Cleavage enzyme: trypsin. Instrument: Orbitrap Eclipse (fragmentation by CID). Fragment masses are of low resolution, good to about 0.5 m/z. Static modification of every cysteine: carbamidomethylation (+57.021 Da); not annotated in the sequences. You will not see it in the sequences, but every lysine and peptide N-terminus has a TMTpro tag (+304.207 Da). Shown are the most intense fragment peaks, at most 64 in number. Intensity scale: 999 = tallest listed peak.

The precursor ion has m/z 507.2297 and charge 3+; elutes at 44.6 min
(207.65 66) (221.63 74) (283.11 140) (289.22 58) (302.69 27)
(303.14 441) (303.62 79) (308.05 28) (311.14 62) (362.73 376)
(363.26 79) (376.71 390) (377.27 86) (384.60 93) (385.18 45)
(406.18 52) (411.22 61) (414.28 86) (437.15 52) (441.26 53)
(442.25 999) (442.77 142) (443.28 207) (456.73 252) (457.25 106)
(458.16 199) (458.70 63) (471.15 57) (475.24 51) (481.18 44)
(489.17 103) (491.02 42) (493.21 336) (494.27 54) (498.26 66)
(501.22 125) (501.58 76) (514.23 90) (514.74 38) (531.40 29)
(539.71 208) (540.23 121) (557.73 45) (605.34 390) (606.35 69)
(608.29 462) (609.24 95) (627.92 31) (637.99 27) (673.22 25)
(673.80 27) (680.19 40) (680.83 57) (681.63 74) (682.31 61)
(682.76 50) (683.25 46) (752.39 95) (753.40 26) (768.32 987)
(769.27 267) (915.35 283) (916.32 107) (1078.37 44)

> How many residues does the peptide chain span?
9 residues in total.

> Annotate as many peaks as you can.
221.63 → b1^2
303.14 → b2^2
376.71 → b3^2
384.60 → y6^2
406.18 → y3
414.28 → a1
442.25 → b1
456.73 → b4^2
458.16 → y7^2
475.24 → y4-H2O
493.21 → y4
494.27 → y4 13C
501.22 → prec-H2O^3
514.23 → b5^2
539.71 → y8^2
557.73 → b6^2
605.34 → b2
606.35 → b2 13C
608.29 → y5
609.24 → y5 13C
637.99 → b7^2
673.22 → b8^2
752.39 → b3
753.40 → b3 13C
768.32 → y6
769.27 → y6 13C
915.35 → y7
916.32 → y7 13C
1078.37 → y8

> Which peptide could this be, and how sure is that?
HYFCDSCAR [high, 99%]

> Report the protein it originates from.
Small CPxCG-related zinc finger protein (KY5_5312, A0A291QEV1), residues 37 to 45.